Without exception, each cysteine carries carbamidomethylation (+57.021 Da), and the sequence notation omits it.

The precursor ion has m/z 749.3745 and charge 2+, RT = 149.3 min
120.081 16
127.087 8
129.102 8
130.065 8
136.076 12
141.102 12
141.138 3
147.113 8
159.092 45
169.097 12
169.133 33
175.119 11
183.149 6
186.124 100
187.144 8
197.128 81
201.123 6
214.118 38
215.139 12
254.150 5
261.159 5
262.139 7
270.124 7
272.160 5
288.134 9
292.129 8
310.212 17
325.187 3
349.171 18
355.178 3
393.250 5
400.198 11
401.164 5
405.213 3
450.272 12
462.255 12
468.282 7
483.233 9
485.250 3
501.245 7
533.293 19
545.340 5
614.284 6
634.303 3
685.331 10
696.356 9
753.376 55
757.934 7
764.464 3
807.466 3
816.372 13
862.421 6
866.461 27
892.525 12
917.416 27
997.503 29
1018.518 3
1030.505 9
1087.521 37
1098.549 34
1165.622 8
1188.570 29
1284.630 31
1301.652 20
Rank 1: NVWTMLGYALSDK, 99%
Molecular formula: C68H104N16O20S | Theoretical neutral mass: 1496.7334 Da | Precursor error: +0.7 ppm | Bonds covered: 11 of 12 | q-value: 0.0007 | Residues the ladder does not order: N1-V2
Fragment annotation: 147.113 -> y1, 262.139 -> y2, 349.171 -> y3, 462.255 -> y4, 533.293 -> y5, 696.356 -> y6, 753.376 -> y7, 866.461 -> y8, 997.503 -> y9, 1098.549 -> y10, 1284.630 -> y11, 214.118 -> b2, 400.198 -> b3, 501.245 -> b4, 129.102 -> y1-H2O, 634.303 -> y11-NH3^2+, 483.233 -> b4-H2O, 186.124 -> a2, 201.123 -> int LS, 254.150 -> int ALS-H2O, 270.124 -> int WT-H2O, 272.160 -> int ALS, 288.134 -> int WT, 292.129 -> int GYA, 405.213 -> int LGYA, 136.076 -> Imm-Y, 159.092 -> Imm-W

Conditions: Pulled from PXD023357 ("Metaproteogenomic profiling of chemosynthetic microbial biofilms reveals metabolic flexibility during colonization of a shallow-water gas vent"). Recorded for this sample: organism: microbial mat metagenome (Epsilon- and Gammaproteobacteria); material: filamentous microbial biofilm; setting: shallow-water marine gas vent, about 3 m depth; extract: total protein, Laemmli buffer and urea, in-gel trypsin digest; method: label-free nanoLC-MS/MS, C18, Q Exactive HF, data-dependent acquisition. Proteins were cut into peptides with trypsin.